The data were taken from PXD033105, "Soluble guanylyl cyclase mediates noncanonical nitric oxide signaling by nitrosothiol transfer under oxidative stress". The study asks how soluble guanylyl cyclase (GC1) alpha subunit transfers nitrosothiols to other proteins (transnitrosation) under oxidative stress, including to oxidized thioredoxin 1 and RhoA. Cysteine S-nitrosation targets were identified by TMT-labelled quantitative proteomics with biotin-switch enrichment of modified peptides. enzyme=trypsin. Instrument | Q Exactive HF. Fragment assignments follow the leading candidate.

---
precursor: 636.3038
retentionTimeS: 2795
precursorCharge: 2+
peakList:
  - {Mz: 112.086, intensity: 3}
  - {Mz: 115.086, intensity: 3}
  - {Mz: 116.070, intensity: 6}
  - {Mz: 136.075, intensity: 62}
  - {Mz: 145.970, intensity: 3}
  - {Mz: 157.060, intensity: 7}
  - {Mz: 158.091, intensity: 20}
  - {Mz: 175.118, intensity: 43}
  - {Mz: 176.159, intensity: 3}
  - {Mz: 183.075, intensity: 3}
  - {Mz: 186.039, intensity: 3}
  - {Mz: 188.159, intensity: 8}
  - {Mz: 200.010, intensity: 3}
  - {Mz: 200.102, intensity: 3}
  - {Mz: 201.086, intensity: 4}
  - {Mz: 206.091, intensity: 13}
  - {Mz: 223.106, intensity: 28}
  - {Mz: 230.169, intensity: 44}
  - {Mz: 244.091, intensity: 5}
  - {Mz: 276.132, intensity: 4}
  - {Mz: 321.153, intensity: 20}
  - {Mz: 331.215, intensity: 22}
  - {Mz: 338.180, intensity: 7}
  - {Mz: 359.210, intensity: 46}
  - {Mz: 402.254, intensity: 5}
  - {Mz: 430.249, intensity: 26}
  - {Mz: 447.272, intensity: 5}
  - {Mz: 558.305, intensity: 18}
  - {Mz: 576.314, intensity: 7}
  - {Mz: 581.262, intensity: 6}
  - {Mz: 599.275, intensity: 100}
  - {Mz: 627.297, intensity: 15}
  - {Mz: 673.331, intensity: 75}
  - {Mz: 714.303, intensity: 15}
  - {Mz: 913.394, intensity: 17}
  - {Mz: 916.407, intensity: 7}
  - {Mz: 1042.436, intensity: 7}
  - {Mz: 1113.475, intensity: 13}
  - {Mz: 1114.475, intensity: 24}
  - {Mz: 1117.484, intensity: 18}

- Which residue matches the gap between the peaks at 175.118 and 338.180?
  The separation is 163.062, consistent with tyrosine (Y) at residue mass 163.063.

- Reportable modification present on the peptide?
  Yes, namely a TMT 6/10/11-plex tag on the N-terminus.

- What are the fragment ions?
  immonium R-17 (112.086); immonium Y (136.075); y(1)-17 (158.091); y(1) (175.118); internal AQ (200.102); cleaved tag (230.169); internal QD (244.091); y(2)-17 (321.153); a(1) (331.215); y(2) (338.180); b(1) (359.210); a(2) (402.254); b(2) (430.249); b(3) (558.305); y(5)-18 (581.262); y(5) (599.275); p-18(2+) (627.297); b(4) (673.331); y(6) (714.303); y(8) (913.394); b(7)-18 (916.407)

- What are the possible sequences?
  [TMT6plex]-EAQDSSSYR (99%)

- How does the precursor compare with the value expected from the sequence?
  The error is -4.9 ppm, given a calculated m/z of 636.3069.

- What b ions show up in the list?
  b1, b2, b3 and b4.